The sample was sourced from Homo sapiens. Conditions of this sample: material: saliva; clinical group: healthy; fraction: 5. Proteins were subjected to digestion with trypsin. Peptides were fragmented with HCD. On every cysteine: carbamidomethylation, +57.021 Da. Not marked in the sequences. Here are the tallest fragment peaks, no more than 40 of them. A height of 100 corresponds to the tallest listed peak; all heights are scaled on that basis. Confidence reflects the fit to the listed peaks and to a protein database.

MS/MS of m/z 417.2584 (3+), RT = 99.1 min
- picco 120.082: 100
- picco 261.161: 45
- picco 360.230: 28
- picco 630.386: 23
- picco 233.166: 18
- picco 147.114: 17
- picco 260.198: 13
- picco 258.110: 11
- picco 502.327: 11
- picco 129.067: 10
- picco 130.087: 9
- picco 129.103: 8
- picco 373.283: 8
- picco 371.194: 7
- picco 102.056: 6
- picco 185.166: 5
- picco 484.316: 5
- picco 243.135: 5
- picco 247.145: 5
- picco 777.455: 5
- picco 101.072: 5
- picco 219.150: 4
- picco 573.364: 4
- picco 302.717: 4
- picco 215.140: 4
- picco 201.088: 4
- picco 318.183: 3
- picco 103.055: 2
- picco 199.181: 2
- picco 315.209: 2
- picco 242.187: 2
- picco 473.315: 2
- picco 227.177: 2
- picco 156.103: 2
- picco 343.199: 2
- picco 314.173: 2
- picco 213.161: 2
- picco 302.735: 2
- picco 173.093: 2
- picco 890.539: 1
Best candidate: LFVLFGAEILK
Match confidence: almost certain
Alternatives: none
Molecular formula: C63H100N12O14; Calculated mass: 1248.7482 Da; Cleavages seen: 9 of 10; Species: Homo sapiens; Order not fixed by the main ion series: L1-F2
Fragment annotation: 120.082 [F immonium] | 261.161 [b2] | 360.230 [b3] | 630.386 [y6] | 233.166 [a2] | 147.114 [y1] | 260.198 [y2] | 258.110 [GAE internal] | 502.327 [y4] | 129.067 [GA internal] | 130.087 [y1-NH3] | 129.103 [y1-H2O] | 373.283 [y3] | 371.194 [GAEI internal] | 102.056 [E immonium] | 185.166 [VL-CO internal] | 484.316 [y4-H2O] | 243.135 [EI internal] | 247.145 [FV internal] | 777.455 [y7] | 101.072 [GA-CO internal] | 219.150 [FV-CO internal] | 573.364 [y5] | 215.140 [EI-CO internal] | 201.088 [AE internal] | 318.183 [LFG internal] | 199.181 [IL-CO internal] | 242.187 [y2-H2O] | 473.315 [b4] | 227.177 [IL internal] | 314.173 [AEI internal] | 213.161 [VL internal] | 173.093 [AE-CO internal] | 890.539 [y8]